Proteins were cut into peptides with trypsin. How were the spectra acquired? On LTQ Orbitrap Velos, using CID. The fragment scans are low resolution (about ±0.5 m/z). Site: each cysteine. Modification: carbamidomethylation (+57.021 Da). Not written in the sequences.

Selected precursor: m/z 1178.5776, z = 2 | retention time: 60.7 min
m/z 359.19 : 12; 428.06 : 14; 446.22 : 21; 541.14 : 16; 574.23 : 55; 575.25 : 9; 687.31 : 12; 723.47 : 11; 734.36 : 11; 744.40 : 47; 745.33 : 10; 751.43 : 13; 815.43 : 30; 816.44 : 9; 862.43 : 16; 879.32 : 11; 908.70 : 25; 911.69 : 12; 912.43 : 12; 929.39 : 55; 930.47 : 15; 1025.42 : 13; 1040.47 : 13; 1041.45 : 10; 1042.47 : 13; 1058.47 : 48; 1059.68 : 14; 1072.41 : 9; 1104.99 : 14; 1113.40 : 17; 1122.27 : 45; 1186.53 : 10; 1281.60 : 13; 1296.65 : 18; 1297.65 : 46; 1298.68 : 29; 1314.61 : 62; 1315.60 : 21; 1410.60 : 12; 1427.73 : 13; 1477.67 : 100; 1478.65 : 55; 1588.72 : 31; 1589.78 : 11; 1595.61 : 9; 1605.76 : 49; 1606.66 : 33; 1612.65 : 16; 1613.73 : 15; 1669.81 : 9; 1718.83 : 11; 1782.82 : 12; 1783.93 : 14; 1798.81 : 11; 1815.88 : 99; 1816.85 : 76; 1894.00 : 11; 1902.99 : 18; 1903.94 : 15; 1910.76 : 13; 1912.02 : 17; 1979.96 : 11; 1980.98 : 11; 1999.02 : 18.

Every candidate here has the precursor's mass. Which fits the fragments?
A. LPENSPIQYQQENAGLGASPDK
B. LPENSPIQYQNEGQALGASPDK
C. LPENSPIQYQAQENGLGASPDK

Candidate A: LPENSPIQYQQENAGLGASPDK. b and y ion matches: 27 for A, 21 for B and 22 for C.

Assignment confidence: very strong, 99%
Explained peaks: y3 (359.19); y4 (446.22); b5 (541.14); y6 (574.23); y6 iso1 (575.25); y7 (687.31); a7 (723.47); b7-NH3 (734.36); y8 (744.40); y8 iso1 (745.33); b7 (751.43); y9 (815.43); y9 iso1 (816.44); b8-NH3 (862.43); b8 (879.32); y17 2+ (908.70); y10-NH3 (912.43); y10 (929.39); y10 iso1 (930.47); b9-NH3 (1025.42); y11-H2O (1040.47); b9 (1042.47); y11 (1058.47); y21 2+ (1122.27); y12 (1186.53); b11-NH3 (1281.60); y13-H2O (1296.65); b11 (1298.68); y13 (1314.61); y13 iso1 (1315.60); b12-NH3 (1410.60); b12 (1427.73); y14 (1477.67); y14 iso1 (1478.65); y15-NH3 (1588.72); y15-NH3 iso1 (1589.78); y15 (1605.76); y15 iso1 (1606.66); b14 (1612.65); b14 iso1 (1613.73); b15 (1669.81); y16 (1718.83); b16 (1782.82); b16 iso1 (1783.93); y17-NH3 (1798.81); y17 (1815.88); y17 iso1 (1816.85); y18 (1902.99); y18 iso1 (1903.94); b19-H2O (1979.96); b19-H2O iso1 (1980.98); y19-H2O (1999.02)